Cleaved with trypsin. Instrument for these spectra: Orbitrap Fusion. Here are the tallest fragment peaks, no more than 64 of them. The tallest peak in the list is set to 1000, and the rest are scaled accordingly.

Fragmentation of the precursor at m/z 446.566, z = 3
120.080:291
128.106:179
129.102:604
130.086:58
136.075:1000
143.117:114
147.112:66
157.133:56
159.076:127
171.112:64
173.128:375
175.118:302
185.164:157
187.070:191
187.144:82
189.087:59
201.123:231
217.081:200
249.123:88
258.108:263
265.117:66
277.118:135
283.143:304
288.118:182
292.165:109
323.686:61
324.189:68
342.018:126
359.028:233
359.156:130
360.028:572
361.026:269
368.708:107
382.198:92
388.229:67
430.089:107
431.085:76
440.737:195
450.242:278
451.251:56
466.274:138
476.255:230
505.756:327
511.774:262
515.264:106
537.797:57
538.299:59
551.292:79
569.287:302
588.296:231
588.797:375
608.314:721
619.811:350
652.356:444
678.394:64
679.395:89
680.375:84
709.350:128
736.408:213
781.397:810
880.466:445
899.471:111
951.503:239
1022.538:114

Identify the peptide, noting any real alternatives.
VTDAAVEWYKR
Confidence in the match: 0.99
Could also be: nothing close

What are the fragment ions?
136.075 → imm Y
143.117 → int. AV-28
159.076 → int. DA-28
171.112 → int. AV
173.128 → a2
175.118 → y1
187.070 → int. DA
189.087 → int. TD-28
201.123 → b2
217.081 → int. TD
258.108 → int. DAA
288.118 → int. TDA
292.165 → int. YK
359.156 → int. TDAA
382.198 → y5-18(2+)
440.737 → y6(2+)
466.274 → y3
476.255 → y7(2+)
511.774 → y8(2+)
569.287 → y9(2+)
619.811 → y10(2+)
652.356 → y4
781.397 → y5
880.466 → y6
951.503 → y7
1022.538 → y8
Probable co-eluting peptide: YFEYKGYNVR [z=3] - y3 388.229, y4 551.292, y5 608.314, y6 736.408, y7 899.471